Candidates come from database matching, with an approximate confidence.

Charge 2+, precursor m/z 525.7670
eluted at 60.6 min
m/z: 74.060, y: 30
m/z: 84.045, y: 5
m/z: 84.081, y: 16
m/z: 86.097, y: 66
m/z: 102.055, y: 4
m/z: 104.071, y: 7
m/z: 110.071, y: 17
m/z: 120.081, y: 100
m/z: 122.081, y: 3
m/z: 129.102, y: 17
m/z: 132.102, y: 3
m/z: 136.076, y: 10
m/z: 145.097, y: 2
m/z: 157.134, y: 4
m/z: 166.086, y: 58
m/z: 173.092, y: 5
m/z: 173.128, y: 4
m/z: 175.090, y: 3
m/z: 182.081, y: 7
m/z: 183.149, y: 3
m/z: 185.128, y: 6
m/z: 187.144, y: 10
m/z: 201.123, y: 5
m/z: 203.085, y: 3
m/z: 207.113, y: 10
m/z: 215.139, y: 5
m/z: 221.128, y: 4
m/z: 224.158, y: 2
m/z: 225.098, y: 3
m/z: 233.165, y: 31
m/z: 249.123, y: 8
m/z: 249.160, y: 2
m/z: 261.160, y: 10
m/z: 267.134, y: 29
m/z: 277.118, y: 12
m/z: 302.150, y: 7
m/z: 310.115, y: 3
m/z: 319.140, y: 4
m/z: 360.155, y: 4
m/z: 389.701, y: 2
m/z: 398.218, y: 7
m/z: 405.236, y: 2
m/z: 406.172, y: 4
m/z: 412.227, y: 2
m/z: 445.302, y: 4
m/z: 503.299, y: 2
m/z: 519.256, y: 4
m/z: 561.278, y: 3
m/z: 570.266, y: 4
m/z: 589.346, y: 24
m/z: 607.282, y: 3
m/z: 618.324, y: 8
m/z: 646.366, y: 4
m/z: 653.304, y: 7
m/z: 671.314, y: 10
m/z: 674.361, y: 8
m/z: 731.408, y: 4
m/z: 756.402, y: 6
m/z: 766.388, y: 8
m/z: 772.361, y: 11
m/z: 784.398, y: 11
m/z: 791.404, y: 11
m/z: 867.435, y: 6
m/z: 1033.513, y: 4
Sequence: FLHGDTLTF, 0.99
Modified residues: none
Precursor mass error: +1.2 ppm
Intensity explained: 63%
Cleavages seen: 6 of 8
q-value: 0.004
Protein match: CUB and sushi domain-containing protein 1 (CSMD1, Q96PZ7)
Species: Homo sapiens
Order taken from the database: F1-L2, G4-D5
Identified fragments: 166.086: y1, 267.134: y2, 261.160: b2, 398.218: b3, 570.266: b5, 671.314: b6, 784.398: b7, 249.123: y2-H2O, 772.361: y7-H2O, 766.388: b7-H2O, 867.435: b8-H2O, 233.165: a2, 756.402: a7, 187.144: int(TL-CO), 215.139: int(TL), 310.115: int(HGD), 74.060: imm. T, 86.097: imm. L/I, 110.071: imm. H, 120.081: imm. F

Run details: Organisms in this study: Homo sapiens and Human immunodeficiency virus 1. The study examines how HLA-C*12:02-restricted CD8+ T cells select an HIV-1 Pol escape mutant (PolV472A) and how KIR2DL2+ NK cells recognise cells infected with it. HLA class I immunopeptidomes were profiled from CD4.221-C*12:02 cells infected with wild-type NL4-3 or the PolV472A mutant virus, each sample split into odd and even HPLC fraction pools. Sample details: strain: CD4.221-C*12:02; material: B lymphoblastoid cells; treatment: HIV-1 NL4-3 PolV472A infection; genotype: virus Pol V472A mutant; time: 3 days post infection; extract: HLA class I peptides (W6/32 immunoprecipitation); fraction: odd fraction pool. The workflow contained no protease digestion step. Tandem mass spectra were obtained on Q Exactive HF.